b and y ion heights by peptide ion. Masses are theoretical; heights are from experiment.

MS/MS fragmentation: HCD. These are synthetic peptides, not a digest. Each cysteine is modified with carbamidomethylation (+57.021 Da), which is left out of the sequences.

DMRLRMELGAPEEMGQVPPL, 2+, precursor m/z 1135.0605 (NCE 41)
132.102,1% <y1>
229.155,100% <y2>
247.075,1% <b2>
326.207,80% <y3>
403.176,5% <b3>
587.297,2% <b10++>
635.823,2% <b11++>
700.345,10% <b12++>
764.866,12% <b13++>
830.386,2% <b14++>
858.897,11% <b15++>
922.926,20% <b16++>
972.460,2% <b17++>
1069.513,1% <b19++>
1077.547,2% <y19++>
1173.587,2% <b10>

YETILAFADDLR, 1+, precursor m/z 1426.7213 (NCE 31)
175.119,16% <y1>
288.203,100% <y2>
293.113,3% <b2>
394.161,5% <b3>
403.230,33% <y3>
507.245,4% <b4>
518.257,4% <y4>
589.294,4% <y5>
620.329,2% <b5>
691.366,2% <b6>
736.362,3% <y6>
807.400,4% <y7>
909.472,2% <b8>
920.484,2% <y8>
1033.568,2% <y9>
1134.615,15% <y10>
1139.526,2% <b10>

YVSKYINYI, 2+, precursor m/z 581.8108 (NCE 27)
132.102,29% <y1>
263.139,42% <b2>
295.165,39% <y2>
350.171,3% <b3>
409.208,5% <y3>
434.732,6% <b7++>
478.266,5% <b4>
516.263,5% <b8++>
522.292,2% <y4>
641.329,10% <b5>
685.356,2% <y5>
754.413,19% <b6>
813.451,6% <y6>
868.456,70% <b7>
900.483,100% <y7>
999.551,11% <y8>
1031.520,24% <b8>

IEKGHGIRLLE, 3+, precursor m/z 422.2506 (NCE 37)
148.060,14% <y1>
243.134,4% <b2>
261.145,7% <y2>
374.229,2% <y3>
419.251,28% <y7++>
446.262,8% <b8++>
447.761,9% <y8++>
502.804,8% <b9++>
511.809,17% <y9++>
530.330,13% <y4>
576.330,9% <y10++>
643.414,14% <y5>
700.435,100% <y6>
837.494,21% <y7>
894.516,68% <y8>

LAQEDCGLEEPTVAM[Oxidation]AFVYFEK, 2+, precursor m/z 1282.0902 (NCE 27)
147.113,4% <y1>
185.128,4% <b2>
276.155,8% <y2>
313.187,12% <b3>
423.224,26% <y3>
442.230,9% <b4>
586.287,57% <y4>
685.356,20% <y5>
717.287,11% <b6>
774.309,17% <b7>
887.393,27% <b8>
1016.435,27% <b9>
1050.496,12% <y8>
1061.479,3% <y18++>
1121.534,39% <y9>
1126.000,2% <y19++>
1145.478,40% <b10>
1190.030,4% <y20++>
1220.602,8% <y10>
1242.531,2% <b11>
1321.650,4% <y11>
1343.578,4% <b12>
1418.702,100% <y12>
1442.647,8% <b13>
1513.684,3% <b14>
1547.745,32% <y13>
1660.719,3% <b15>
1676.788,26% <y14>
1789.872,5% <y15>
1846.893,12% <y16>
1977.893,3% <b18>

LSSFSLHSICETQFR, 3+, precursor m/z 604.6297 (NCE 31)
175.119,15% <y1>
201.123,43% <b2>
322.187,6% <y2>
420.687,3% <y6++>
450.246,8% <y3>
522.256,3% <b5>
551.294,22% <y4>
589.275,49% <y9++>
645.817,14% <y10++>
680.336,23% <y5>
689.333,29% <y11++>
762.867,30% <y12++>
772.399,5% <b7>
806.383,100% <y13++>
840.367,37% <y6>
849.899,98% <y14++>
953.451,19% <y7>
1040.483,56% <y8>
1177.542,28% <y9>
1290.626,3% <y10>
1377.658,5% <y11>

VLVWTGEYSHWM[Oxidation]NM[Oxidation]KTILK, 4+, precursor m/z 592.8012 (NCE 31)
147.113,23% <y1>
187.144,25% <y3++>
213.160,100% <b2>
260.197,11% <y2>
312.228,11% <b3>
373.281,4% <y3>
375.233,3% <y6++>
432.255,2% <y7++>
474.329,4% <y4>
498.307,3% <b4>
590.617,6% <y14+++>
598.812,4% <y9++>
602.424,3% <y5>
624.299,15% <y15+++>
665.975,3% <b16+++>
667.341,10% <y10++>
686.326,16% <y16+++>
741.364,4% <b18+++>
792.389,14% <y12++>
856.910,4% <y13++>
885.421,48% <y14++>
935.945,64% <y15++>
1010.537,4% <y8>
1028.985,12% <y16++>
1196.617,5% <y9>

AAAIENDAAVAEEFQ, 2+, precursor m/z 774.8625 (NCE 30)
143.081,5% <b2>
147.076,100% <y1>
214.119,16% <b3>
294.145,78% <y2>
327.203,7% <b4>
423.187,6% <y3>
456.245,4% <b5>
552.230,4% <y4>
570.288,3% <b6>
623.267,9% <y5>
685.315,9% <b7>
722.336,4% <y6>
756.352,11% <b8>
793.373,2% <y7>
827.389,18% <b9>
926.458,13% <b10>
997.495,4% <b11>
1126.537,3% <b12>
1255.580,2% <b13>

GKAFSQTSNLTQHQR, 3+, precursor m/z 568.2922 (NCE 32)
175.119,7% <y1>
186.124,21% <b2>
220.622,1% <y3++>
257.161,7% <b3>
303.178,12% <y2>
335.175,3% <y5++>
391.717,2% <y6++>
404.229,3% <b4>
440.236,11% <y3>
492.254,4% <y8++>
542.778,3% <y9++>
568.291,100% <b11++>
568.295,100% <y4>
606.808,4% <y10++>
619.320,2% <b6>
650.324,16% <y11++>
669.343,21% <y5>
720.367,3% <b7>
723.858,12% <y12++>
759.376,25% <y13++>
764.879,2% <b14++>
782.427,5% <y6>
896.470,5% <y7>
921.442,5% <b9>
983.502,5% <y8>
1084.549,4% <y9>

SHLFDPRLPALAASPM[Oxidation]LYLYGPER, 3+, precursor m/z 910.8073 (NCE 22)
175.119,3% <y1>
225.098,49% <b2>
338.182,35% <b3>
401.214,7% <y3>
458.236,30% <y4>
485.251,7% <b4>
567.806,2% <b10++>
579.287,2% <y9++>
600.278,83% <b5>
621.299,18% <y5>
624.348,13% <b11++>
627.813,100% <y10++>
659.867,31% <b12++>
671.329,25% <y11++>
695.385,53% <b13++>
706.848,5% <y12++>
734.383,16% <y6>
738.902,92% <b14++>
742.366,4% <y13++>
787.428,3% <b15++>
860.946,8% <b16++>
882.953,3% <y16++>
897.446,17% <y7>
917.488,13% <b17++>
966.516,3% <b8>
999.019,15% <b18++>
1010.531,8% <y8>
1055.561,11% <b19++>
1066.072,98% <y19++>
1123.586,6% <y20++>
1137.093,11% <b20++>
1157.566,3% <y9>
1165.604,4% <b21++>
1197.120,22% <y21++>
1247.690,2% <b11>
1253.662,23% <y22++>
1254.619,64% <y10>
1278.651,2% <b23++>
1318.727,6% <b12>
1341.651,15% <y11>
1389.764,10% <b13>
1412.688,7% <y12>
1476.796,21% <b14>
1483.725,3% <y13>

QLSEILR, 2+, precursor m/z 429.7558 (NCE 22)
175.119,22% <y1>
242.150,16% <b2>
288.203,46% <y2>
309.184,34% <y5++>
329.182,1% <b3>
365.727,2% <y6++>
401.287,54% <y3>
530.330,24% <y4>
571.309,1% <b5>
617.362,100% <y5>
684.393,1% <b6>
730.446,7% <y6>

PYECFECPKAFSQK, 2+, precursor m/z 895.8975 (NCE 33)
147.113,23% <y1>
261.123,100% <b2>
275.171,11% <y2>
362.203,51% <y3>
390.166,73% <b3>
509.272,32% <y4>
550.197,38% <b4>
580.309,46% <y5>
606.247,8% <b9++>
621.303,4% <y10++>
641.765,5% <b10++>
697.265,14% <b5>
701.318,23% <y11++>
708.404,9% <y6>
765.839,25% <y12++>
805.457,94% <y7>
826.308,25% <b6>
847.371,28% <y13++>
965.487,54% <y8>
986.338,26% <b7>
1094.530,42% <y9>
1211.486,4% <b9>
1241.598,43% <y10>
1282.523,12% <b10>
1401.629,48% <y11>
1429.592,11% <b11>
1516.624,3% <b12>
1530.672,33% <y12>
1693.735,5% <y13>